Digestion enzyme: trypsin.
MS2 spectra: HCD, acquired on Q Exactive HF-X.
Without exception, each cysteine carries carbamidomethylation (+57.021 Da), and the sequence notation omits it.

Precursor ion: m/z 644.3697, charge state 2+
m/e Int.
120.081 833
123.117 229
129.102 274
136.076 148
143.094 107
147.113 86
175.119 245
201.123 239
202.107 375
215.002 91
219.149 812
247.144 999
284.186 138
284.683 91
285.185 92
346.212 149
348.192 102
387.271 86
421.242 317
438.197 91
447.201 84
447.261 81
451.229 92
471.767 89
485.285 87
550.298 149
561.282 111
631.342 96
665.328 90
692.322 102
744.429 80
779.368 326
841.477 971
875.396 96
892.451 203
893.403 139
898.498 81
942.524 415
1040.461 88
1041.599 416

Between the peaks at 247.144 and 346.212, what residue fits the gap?
Observed difference: 99.068. Matching residue: valine (V). Residue mass: 99.068.

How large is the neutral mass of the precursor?
Evaluating 2 × (m/z − 1.00728) gives 1286.725 Da.

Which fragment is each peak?
175.119 is y1+, 387.271 is y3+, 631.342 is y5+, 744.429 is y6+, 841.477 is y7+, 421.242 is y7++, 942.524 is y8+, 471.767 is y8++, 1041.599 is y9+, 247.144 is b2+, 346.212 is b3+, 447.261 is b4+, 219.149 is a2+, 201.123 is internal-VT, 348.192 is internal-FVT, 120.081 is immonium F

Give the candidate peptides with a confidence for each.
VFVTPLEDVIR (almost certain)
Looks chimeric with: RGM[Oxidation]SIMNSFINDVFER (3+), giving 451.229 is y3+, 550.298 is y4+, 561.282 is b5+, 665.328 is y5+, 692.322 is b6+, 779.368 is y6+, 892.451 is y7+, 893.403 is b8+, 1040.461 is b9+